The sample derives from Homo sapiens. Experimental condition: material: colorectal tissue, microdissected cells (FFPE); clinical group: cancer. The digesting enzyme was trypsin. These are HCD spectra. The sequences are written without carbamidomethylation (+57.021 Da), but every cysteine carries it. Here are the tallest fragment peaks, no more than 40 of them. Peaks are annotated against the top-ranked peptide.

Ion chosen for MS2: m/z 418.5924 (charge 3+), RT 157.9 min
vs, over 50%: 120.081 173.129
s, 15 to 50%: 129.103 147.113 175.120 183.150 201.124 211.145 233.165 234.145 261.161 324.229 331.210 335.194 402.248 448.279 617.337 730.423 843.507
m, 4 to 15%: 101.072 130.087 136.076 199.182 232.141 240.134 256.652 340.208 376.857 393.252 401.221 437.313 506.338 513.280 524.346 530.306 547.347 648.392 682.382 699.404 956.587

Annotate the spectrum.
y1 = 175.120, y3 = 331.210, y4 = 402.248, y5 = 530.306, y6 = 617.337, y7 = 730.423, y8 = 843.507, y9 = 956.587, b2 = 201.124, b5 = 524.346, y5-17 = 513.280, b4-18 = 393.252, b5-18 = 506.338, a2 = 173.129, internal-LP-28 = 183.150, internal-LP = 211.145, internal-LPL = 324.229, internal-LPLL = 437.313, Q immonium = 101.072

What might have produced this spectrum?
1) SLPLLLSQAGVR, probability 99%

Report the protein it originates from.
N-sulphoglucosamine sulphohydrolase (SGSH, P51688), residues 106 to 117.

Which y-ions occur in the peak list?
y1, y3, y4, y5, y6, y7, y8 and y9.

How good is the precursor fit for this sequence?
Calc. m/z 418.5907, error +4.0 ppm.